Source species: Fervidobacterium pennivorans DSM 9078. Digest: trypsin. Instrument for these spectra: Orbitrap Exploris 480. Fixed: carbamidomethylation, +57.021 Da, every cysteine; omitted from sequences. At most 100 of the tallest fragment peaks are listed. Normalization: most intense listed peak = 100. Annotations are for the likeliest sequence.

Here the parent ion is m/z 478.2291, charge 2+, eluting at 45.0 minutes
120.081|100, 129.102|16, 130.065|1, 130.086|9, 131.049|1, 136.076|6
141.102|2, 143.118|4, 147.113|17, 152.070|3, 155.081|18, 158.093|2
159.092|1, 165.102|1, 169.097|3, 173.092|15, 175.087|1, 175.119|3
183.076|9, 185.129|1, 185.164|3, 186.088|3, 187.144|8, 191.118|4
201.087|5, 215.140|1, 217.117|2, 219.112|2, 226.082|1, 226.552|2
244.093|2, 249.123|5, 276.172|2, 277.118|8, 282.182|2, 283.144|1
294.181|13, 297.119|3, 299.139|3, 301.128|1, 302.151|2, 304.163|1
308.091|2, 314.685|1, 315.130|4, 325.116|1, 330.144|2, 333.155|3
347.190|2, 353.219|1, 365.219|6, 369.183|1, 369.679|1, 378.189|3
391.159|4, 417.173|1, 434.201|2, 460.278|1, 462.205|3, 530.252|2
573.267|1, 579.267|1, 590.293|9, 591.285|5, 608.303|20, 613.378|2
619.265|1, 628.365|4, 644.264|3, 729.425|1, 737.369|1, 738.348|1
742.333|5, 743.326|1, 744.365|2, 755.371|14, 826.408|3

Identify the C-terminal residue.
The residue is lysine (K).

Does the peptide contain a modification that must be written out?
No, none.

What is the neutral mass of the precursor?
954.444 Da [(m/z − 1.00728) × 2].

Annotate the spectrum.
147.11: y1
294.18: y2
365.22: y3
608.30: y5
755.37: y6
378.19: y6(2+)
826.41: y7
201.09: b2
129.10: y1-18
130.09: y1-17
276.17: y2-18
590.29: y5-18
738.35: y6-17
369.18: y6-18(2+)
369.68: y6-17(2+)
183.08: b2-18
330.14: b3-18
644.26: b6-18
173.09: a2
158.09: int. NA-28
186.09: int. NA
191.12: int. AF-28
219.11: int. AF
226.08: int. EN-18
244.09: int. EN
249.12: int. FE-28
277.12: int. FE
297.12: int. ENA-18
315.13: int. ENA
333.16: int. NAF
391.16: int. FEN
120.08: imm. F

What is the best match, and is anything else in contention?
EAFENAFK (very strong)

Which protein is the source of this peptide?
DUF4340 domain-containing protein (Ferpe_0548, H9UAZ2), residues 54 to 61.

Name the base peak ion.
At m/z 120.081: imm. F, corresponding to the immonium ion of phenylalanine.

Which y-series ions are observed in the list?
y1, y2, y3, y5, y6 and y7.